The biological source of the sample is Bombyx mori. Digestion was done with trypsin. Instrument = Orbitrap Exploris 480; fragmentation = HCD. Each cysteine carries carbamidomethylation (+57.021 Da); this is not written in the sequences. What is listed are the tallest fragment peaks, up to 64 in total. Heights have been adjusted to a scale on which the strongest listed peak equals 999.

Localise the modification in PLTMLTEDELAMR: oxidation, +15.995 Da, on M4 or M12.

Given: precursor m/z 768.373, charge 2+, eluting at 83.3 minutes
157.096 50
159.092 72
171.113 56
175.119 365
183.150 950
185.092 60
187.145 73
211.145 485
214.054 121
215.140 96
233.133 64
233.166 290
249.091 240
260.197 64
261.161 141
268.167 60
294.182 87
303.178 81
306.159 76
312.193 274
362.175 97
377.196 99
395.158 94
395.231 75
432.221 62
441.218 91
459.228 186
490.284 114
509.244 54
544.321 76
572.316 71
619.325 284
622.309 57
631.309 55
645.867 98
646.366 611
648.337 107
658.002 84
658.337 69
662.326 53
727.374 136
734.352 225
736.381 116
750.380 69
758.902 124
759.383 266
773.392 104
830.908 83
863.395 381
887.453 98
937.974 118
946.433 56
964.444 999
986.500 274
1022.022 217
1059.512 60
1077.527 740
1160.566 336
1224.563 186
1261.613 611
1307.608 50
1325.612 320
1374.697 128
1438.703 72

Answer: M4 (PLTM[+15.9949]LTEDELAMR). y(7) at 863.395, y(8) at 964.444 and y(9) at 1077.527 can be matched with the modification on M4, but not with it on M12.

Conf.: 99%
Ion assignments: y(8) = 964.444, a(2) = 183.150, y(9) = 1077.527, y(11)-CH4SO = 1261.613, b(2) = 211.145, y(7) = 863.395, y(1) = 175.119, y(10)-CH4SO = 1160.566, y(11) = 1325.612, y(5) = 619.325, b(3) = 312.193, TM[+15.9949] internal = 249.091, y(6) = 734.352, y(10) = 1224.563, b(4) = 459.228, y(12)-CH4SO = 1374.697, precursor-CH4SO²⁺ = 736.381, y(4) = 490.284, y(3) = 377.196, LTM[+15.9949] internal = 362.175, LT internal = 215.140, b(4)-H2O = 441.218, b(3)-H2O = 294.182, a(5) = 544.321, y(2) = 306.159, b(4)-CH4SO = 395.231, LT-CO internal = 187.145, y(12) = 1438.703, b(5) = 572.316, y(9)-H2O = 1059.512, y(8)-H2O = 946.433, y(11)-H2O = 1307.608